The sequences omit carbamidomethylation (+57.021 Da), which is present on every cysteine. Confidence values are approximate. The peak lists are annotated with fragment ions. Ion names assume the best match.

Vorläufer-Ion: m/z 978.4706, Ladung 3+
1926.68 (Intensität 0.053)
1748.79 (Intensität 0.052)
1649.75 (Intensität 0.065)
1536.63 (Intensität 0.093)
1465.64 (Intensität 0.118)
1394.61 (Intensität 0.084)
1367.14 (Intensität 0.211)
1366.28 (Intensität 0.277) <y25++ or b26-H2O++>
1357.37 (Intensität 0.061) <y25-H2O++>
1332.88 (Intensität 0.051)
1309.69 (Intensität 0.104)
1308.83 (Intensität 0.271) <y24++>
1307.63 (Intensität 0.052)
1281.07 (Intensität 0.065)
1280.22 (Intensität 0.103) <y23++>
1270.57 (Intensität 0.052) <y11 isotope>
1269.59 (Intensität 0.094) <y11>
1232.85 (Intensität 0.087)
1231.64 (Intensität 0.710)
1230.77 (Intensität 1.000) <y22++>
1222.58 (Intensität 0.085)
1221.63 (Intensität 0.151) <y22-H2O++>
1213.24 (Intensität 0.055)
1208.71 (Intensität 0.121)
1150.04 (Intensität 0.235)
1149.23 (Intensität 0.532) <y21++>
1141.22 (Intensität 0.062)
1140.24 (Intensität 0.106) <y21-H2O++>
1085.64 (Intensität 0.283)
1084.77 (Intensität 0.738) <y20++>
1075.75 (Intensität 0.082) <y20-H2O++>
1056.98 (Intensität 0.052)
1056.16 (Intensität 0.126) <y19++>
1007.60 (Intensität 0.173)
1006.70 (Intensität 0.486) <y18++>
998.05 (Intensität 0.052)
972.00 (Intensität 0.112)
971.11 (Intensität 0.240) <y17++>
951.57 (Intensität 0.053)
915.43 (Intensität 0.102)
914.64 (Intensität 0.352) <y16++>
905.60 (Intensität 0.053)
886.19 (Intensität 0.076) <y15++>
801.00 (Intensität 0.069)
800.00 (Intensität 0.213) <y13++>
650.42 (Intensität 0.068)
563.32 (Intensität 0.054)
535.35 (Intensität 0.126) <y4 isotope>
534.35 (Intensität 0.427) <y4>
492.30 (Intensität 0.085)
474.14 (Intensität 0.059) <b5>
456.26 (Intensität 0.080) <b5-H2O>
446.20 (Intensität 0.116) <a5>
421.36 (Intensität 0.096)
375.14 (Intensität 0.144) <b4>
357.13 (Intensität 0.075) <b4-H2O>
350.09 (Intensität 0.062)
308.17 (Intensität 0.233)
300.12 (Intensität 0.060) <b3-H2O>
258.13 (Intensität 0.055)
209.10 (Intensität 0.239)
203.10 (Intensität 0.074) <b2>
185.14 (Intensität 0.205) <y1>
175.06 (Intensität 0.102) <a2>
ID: TTDGVYEGVAIGGDR[Label:13C(6)15N(4)]YPGSTFMDHVLR[Label:13C(6)15N(4)]
Conf.: 0.99
Modified residues: a heavy SILAC label on R15 and a heavy SILAC label on R27; Molecular formula: C115[13C]12H193N27[15N]8O42S; Theoretical neutral mass: 2932.3928 Da; Precursor mass error: -1.0 ppm; Share of listed intensity explained: 61%; Backbone bonds with an ion: 15 of 26; Source protein: ATP-citrate synthase (ACLY, P53396); Species: Homo sapiens; Neutral mass: 2932.390 Da; Order not fixed by the main ion series: G13-D14, R15-Y16, P17-D23, H24-L26

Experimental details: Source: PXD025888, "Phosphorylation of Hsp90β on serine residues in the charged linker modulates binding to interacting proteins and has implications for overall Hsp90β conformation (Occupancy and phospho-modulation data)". The material is from Homo sapiens. The instrument used was Orbitrap Fusion. MS2 resolution: low (0.5 m/z tolerance).